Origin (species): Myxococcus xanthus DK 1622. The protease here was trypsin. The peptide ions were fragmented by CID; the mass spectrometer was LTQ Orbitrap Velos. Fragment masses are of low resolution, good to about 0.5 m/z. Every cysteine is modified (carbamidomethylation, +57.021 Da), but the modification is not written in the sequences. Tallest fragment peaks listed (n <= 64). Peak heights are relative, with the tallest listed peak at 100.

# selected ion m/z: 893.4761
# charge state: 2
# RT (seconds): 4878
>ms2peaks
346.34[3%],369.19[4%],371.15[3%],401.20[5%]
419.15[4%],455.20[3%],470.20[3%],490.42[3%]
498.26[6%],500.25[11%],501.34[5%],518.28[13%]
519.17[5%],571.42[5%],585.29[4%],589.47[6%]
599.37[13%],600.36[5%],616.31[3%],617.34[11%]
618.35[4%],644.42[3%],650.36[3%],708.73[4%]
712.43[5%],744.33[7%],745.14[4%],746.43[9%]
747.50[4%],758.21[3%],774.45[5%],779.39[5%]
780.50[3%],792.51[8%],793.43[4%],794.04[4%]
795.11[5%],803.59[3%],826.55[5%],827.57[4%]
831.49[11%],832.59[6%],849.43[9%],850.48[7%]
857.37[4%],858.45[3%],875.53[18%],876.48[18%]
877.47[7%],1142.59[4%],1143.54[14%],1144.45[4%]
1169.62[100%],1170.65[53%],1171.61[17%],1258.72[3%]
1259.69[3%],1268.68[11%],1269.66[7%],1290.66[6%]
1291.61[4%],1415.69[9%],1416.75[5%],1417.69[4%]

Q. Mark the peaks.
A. b4 (371.15), y4 (498.26), b5-H2O (500.25), b5-H2O iso1 (501.34), b5 (518.28), b5 iso1 (519.17), y10++ (585.29), a6 (589.47), b6-H2O (599.37), b6 (617.34), b6 iso1 (618.35), y6 (712.43), y10 (1169.62), y10 iso1 (1170.65), y11 (1268.68), y11 iso1 (1269.66), y12 (1415.69), y12 iso1 (1416.75)

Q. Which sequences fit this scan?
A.
#1 VTAVFVPVFNVDGHER (very likely, 90%)

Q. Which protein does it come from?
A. Peptidase, M14 family (MXAN_0964, Q1DDP8), residues 126 to 141.